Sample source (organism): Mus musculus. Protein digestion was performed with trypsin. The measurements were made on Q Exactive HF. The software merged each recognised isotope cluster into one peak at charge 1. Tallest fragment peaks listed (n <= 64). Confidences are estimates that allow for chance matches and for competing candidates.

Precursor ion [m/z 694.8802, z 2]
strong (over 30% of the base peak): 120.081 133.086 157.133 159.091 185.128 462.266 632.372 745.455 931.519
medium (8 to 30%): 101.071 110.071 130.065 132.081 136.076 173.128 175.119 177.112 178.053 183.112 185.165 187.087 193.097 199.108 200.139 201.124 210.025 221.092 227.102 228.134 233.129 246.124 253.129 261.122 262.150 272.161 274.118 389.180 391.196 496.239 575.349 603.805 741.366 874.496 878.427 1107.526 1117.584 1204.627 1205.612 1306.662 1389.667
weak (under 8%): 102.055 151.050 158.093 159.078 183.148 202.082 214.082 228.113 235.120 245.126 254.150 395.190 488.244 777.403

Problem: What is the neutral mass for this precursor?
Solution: Multiplying (m/z − 1.00728) by 2 gives a neutral mass of 1387.746 Da.

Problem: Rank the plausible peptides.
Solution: ALSWGELGISLSR (prob. 99%)

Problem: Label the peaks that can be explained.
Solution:
* 102.055 = E immonium
* 157.133 = a2
* 158.093 = y1-NH3
* 159.091 = W immonium
* 173.128 = LS-CO internal
* 175.119 = y1
* 183.112 = LS-H2O internal
* 185.128 = b2
* 201.124 = LS internal
* 245.126 = y2-NH3
* 246.124 = SW-CO internal
* 254.150 = b3-H2O
* 262.150 = y2
* 272.161 = b3
* 274.118 = SW internal
* 462.266 = y4
* 575.349 = y5
* 632.372 = y6
* 745.455 = y7
* 874.496 = y8
* 931.519 = y9
* 1117.584 = y10
* 1204.627 = y11

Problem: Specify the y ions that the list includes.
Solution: y1, y2, y4, y5, y6, y7, y8, y9, y10 and y11.

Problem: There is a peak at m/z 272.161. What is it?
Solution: m/z 272.161 is labelled b3, which refers to the first 3 residues (ALS), charge 1+.

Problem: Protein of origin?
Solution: IQ domain-containing protein N (Iqcn, A0A1D5RMD1), residues 997 to 1009.

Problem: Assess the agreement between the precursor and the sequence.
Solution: Error -0.1 ppm vs. calculated m/z 694.8803.